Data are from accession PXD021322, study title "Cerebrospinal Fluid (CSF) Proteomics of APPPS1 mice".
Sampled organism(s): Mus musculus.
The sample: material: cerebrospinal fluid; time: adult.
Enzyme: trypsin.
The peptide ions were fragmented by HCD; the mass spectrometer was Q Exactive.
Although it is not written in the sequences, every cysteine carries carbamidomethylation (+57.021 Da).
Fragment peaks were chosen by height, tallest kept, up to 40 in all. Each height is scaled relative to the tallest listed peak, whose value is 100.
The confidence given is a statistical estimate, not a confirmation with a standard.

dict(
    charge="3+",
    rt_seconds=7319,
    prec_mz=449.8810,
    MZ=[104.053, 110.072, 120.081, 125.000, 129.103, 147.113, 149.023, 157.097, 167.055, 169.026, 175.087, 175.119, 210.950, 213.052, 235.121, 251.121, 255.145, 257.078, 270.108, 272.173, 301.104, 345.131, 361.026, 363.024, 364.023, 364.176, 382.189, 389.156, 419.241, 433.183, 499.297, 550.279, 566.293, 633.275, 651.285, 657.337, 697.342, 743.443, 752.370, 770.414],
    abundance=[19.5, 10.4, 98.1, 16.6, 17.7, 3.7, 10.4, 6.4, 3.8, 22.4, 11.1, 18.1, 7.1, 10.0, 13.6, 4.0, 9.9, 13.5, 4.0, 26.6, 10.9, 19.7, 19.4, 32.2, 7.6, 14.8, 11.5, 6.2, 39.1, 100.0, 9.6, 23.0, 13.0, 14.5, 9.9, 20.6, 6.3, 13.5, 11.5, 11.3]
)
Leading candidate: HPFPGDFMFPR
Probability correct: 99%
Competing matches: none found
Modifications: none
Chemical formula: C65H86N16O14S
Monoisotopic mass: 1346.6230 Da
Precursor error: -1.4 ppm
Share of listed intensity explained: 44%
Bonds covered: 7 of 10
Protein: Neural cell adhesion molecule L1-like protein (Chl1, P70232)
Residues: 374-384
Species: Mus musculus
Order not shown by the fragments: H1-P2, P4-D6
Peak assignments:
104.05	imm M
110.07	imm H
120.08	imm F
175.12	y(1)
235.12	b(2)
255.15	y(2)-NH3
270.11	int PGD
272.17	y(2)
364.18	b(3)-H2O
382.19	b(3)
419.24	y(3)
550.28	y(4)
633.28	b(6)-H2O
651.29	b(6)
697.34	y(5)